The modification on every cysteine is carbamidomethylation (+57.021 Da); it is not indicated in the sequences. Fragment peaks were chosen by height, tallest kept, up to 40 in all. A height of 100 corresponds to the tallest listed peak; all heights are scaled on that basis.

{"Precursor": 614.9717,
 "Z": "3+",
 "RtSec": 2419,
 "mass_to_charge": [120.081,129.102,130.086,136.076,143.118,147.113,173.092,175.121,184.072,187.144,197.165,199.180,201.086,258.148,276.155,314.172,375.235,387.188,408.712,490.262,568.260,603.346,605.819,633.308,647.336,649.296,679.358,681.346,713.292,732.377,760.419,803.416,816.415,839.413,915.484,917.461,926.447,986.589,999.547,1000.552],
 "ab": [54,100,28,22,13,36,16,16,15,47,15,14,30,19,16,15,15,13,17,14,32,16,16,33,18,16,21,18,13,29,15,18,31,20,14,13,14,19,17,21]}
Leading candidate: KLMMEVANSGTLYEEK
Assignment confidence: 0.99
Chemical formula: C79H131N19O27S2 | Matched intensity: 45% | Bond coverage: 9 of 15 | Precursor neutral mass: 1841.893 Da
Peaks accounted for: [(129.102, "y1-H2O"), (130.086, "y1-NH3"), (136.076, "immonium Y"), (147.113, "y1"), (258.148, "y2-H2O"), (276.155, "y2"), (387.188, "y3-H2O"), (568.260, "y4"), (633.308, "b5"), (681.346, "y5"), (732.377, "b6"), (803.416, "b7"), (839.413, "y7"), (917.461, "b8"), (926.447, "y8")]

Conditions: Conditions of this sample: organism: Metallosphaera javensis; material: whole cells; treatment: none (host monoculture). Digested with trypsin. Precursors were fragmented using HCD; instrument: Orbitrap Exploris 480.